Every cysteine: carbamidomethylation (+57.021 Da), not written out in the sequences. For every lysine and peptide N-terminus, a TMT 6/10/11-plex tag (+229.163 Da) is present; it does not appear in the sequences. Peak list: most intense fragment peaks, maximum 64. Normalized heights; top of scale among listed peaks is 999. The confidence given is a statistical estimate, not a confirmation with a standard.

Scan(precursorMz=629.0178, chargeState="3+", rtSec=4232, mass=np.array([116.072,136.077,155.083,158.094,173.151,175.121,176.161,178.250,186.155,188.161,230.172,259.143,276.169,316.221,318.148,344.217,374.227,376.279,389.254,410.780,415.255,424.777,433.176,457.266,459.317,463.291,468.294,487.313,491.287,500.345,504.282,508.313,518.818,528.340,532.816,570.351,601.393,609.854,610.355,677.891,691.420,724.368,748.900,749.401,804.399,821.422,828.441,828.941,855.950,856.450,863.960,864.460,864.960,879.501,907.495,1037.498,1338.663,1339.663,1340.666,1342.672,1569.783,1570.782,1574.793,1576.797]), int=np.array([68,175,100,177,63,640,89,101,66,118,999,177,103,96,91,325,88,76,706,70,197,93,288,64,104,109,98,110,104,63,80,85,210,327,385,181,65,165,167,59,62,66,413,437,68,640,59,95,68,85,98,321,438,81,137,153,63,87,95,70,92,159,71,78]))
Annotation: 136.077 imm(Y); 155.083 int PG; 158.094 y1-NH3+; 175.121 y1+; 230.172 cleaved tag; 259.143 y2-NH3+; 276.169 y2+; 316.221 a1+; 318.148 int PGY; 344.217 b1+; 389.254 y3+; 424.777 b3++; 433.176 int PGYD; 463.291 a2+; 468.294 b4++; 491.287 b2+; 504.282 y4+; 532.816 b5++; 609.854 b7++; 610.355 b7++ M+1; 724.368 y6+; 748.900 b9++; 749.401 b9++ M+1; 804.399 y7-NH3+; 821.422 y7+; 1037.498 y9+
Sequence: NFKSEPGYDLTR (0.99)
Mods: only the fixed ones | Chemical formula: C79[13C]8H135N19[15N]2O25 | Error: +8.9 ppm | Share of listed intensity explained: 61% | Cleavages seen: 11 of 11 | Order not shown by the fragments: none

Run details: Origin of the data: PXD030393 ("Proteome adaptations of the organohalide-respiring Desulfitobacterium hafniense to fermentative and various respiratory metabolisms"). The specimen is from Desulfitobacterium hafniense DCB-2. Experimental condition: strain: DCB-2; material: cells; extract: OFF-Gel peptide fraction; fraction: 07. Proteins were subjected to digestion with trypsin. Acquired on Orbitrap Fusion Lumos with HCD.